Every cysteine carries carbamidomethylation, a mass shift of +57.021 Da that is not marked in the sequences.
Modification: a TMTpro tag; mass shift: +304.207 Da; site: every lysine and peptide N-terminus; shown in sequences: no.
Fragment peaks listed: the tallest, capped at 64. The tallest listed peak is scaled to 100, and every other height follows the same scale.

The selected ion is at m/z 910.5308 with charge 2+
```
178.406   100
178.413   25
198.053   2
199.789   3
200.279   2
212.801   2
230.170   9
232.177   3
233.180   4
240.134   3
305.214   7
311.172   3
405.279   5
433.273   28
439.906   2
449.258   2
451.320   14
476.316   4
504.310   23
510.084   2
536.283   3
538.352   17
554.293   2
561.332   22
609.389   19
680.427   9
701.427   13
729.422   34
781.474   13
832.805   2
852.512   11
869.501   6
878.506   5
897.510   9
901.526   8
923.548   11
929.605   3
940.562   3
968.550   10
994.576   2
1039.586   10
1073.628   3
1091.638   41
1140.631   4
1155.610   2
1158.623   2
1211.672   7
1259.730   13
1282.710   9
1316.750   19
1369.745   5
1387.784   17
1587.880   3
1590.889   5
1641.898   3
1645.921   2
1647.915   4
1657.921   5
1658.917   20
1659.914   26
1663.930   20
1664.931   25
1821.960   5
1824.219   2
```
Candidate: QAGPAPAAATAASK
Confidence: 0.99
Error: +1.2 ppm | Protein match: Death-inducer obliterator 1 (DIDO1, Q9BTC0)
Explained peaks:
```
178.406   100 = ?
178.413   25 = ?
198.053   2 = ?
199.789   3 = ?
200.279   2 = ?
212.801   2 = ?
230.170   9 = ?
232.177   3 = ?
233.180   4 = ?
240.134   3 = internal APA
305.214   7 = tag ion
311.172   3 = internal APAA
405.279   5 = a1
433.273   28 = b1
439.906   2 = ?
449.258   2 = ?
451.320   14 = y1
476.316   4 = a2
504.310   23 = b2
510.084   2 = ?
536.283   3 = ?
538.352   17 = y2
554.293   2 = ?
561.332   22 = b3
609.389   19 = y3
680.427   9 = y4
701.427   13 = a5
729.422   34 = b5
781.474   13 = y5
832.805   2 = ?
852.512   11 = y6
869.501   6 = ?
878.506   5 = ?
897.510   9 = b7
901.526   8 = prec-18^2
923.548   11 = y7
929.605   3 = ?
940.562   3 = ?
968.550   10 = b8
994.576   2 = ?
1039.586   10 = b9
1073.628   3 = y9-18
1091.638   41 = y9
1140.631   4 = b10
1155.610   2 = ?
1158.623   2 = ?
1211.672   7 = b11
1259.730   13 = y11
1282.710   9 = b12
1316.750   19 = y12
1369.745   5 = b13
1387.784   17 = y13
1587.880   3 = ?
1590.889   5 = ?
1641.898   3 = ?
1645.921   2 = ?
1647.915   4 = ?
1657.921   5 = ?
1658.917   20 = ?
1659.914   26 = ?
1663.930   20 = ?
1664.931   25 = ?
1821.960   5 = ?
1824.219   2 = ?
```

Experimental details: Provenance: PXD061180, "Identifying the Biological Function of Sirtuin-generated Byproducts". Organism: Homo sapiens. Sample details: strain: HCT116; material: cell lysate; extract: soluble fraction after 48-58 °C heat gradient; multiplexed treatments: water control, O-acetyl-ADP-ribose, ADP-ribose, nicotinamide, NAD, AMP (1 mM each). Proteolysis was carried out with trypsin. Instrument: Orbitrap Fusion Lumos; fragmentation: HCD.